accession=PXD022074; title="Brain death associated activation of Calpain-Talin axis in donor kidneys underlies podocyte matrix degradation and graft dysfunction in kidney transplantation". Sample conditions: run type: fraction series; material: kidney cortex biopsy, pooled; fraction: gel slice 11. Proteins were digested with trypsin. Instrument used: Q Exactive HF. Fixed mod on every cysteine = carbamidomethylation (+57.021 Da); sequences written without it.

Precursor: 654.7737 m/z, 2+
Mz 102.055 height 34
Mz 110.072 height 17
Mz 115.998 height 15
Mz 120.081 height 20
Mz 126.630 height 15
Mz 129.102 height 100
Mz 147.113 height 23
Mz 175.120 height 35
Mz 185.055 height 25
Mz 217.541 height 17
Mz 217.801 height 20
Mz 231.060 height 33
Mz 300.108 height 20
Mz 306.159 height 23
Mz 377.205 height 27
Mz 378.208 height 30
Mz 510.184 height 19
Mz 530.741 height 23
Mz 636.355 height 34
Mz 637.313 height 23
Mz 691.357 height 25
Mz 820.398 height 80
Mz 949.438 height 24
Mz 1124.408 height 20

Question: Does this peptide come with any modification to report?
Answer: No.

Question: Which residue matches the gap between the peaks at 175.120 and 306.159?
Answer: The step is 131.039; methionine (M) has residue mass 131.040 and matches it.

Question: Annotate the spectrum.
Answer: 175.120: y1 +R | 306.159: y2 +M | 691.357: y5 +EQK | 820.398: y6 +E | 949.438: y7 +E | 231.060: b2 +DD | 530.741: y8-H2O++ | 102.055: imm(E)

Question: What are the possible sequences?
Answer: DDEEEEQKMR, 99%

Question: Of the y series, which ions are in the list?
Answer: y1, y2, y5, y6 and y7.

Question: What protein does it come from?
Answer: Beta-catenin-like protein 1 (CTNNBL1, Q8WYA6), residues 20 to 29.

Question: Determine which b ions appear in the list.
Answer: b2.

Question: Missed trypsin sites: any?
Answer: Yes, 1: after K8.